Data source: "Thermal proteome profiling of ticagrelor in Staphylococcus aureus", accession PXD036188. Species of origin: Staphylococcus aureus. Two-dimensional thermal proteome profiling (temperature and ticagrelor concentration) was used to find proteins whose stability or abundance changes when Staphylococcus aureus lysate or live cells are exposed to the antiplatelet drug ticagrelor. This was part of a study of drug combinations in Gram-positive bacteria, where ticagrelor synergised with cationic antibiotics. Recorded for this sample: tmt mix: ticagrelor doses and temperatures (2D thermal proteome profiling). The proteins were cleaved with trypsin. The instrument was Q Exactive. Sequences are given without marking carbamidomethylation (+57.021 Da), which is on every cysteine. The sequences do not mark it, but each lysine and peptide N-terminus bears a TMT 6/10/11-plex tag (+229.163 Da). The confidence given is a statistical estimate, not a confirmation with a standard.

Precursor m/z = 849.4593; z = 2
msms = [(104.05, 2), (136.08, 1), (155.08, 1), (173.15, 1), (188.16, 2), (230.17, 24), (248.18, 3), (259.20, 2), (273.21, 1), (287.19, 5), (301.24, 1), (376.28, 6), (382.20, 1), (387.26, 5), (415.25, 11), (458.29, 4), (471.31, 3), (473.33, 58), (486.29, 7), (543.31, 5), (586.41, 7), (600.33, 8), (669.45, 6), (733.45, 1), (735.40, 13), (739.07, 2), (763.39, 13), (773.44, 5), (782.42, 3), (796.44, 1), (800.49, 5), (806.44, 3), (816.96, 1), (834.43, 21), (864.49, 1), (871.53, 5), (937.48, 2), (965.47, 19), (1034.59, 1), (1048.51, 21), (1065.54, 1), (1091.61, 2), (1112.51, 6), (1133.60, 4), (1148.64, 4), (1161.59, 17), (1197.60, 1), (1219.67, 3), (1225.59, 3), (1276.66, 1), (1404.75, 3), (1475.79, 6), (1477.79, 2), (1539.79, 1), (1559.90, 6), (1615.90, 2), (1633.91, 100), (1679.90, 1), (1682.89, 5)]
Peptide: GQAGGYAMM[Oxidation]LPK (prob. 0.99)
Mods: oxidation on M9
Chemical formula: C69[13C]8H126N16[15N]2O20S2
Calculated mass: 1696.9046 Da
Matched intensity: 65%
Backbone bonds with an ion: 11 of 11
Peak annotations:
| m/z | ion |
|---|---|
| 376.28 | y1 |
| 473.33 | y2 |
| 586.41 | y3 |
| 733.45 | y4 |
| 864.49 | y5 |
| 287.19 | b1 |
| 415.25 | b2 |
| 486.29 | b3 |
| 543.31 | b4 |
| 600.33 | b5 |
| 763.39 | b6 |
| 834.43 | b7 |
| 965.47 | b8 |
| 1112.51 | b9 |
| 1225.59 | b10 |
| 669.45 | y4-64 |
| 800.49 | y5-64 |
| 871.53 | y6-64 |
| 1034.59 | y7-64 |
| 1091.61 | y8-64 |
| 1148.64 | y9-64 |
| 1219.67 | y10-64 |
| 1048.51 | b9-64 |
| 1161.59 | b10-64 |
| 259.20 | a1 |
| 387.26 | a2 |
| 458.29 | a3 |
| 735.40 | a6 |
| 806.44 | a7 |
| 937.48 | a8 |
| 1197.60 | a10 |
| 104.05 | imm(M) |
| 136.08 | imm(Y) |
| 230.17 | tag ion |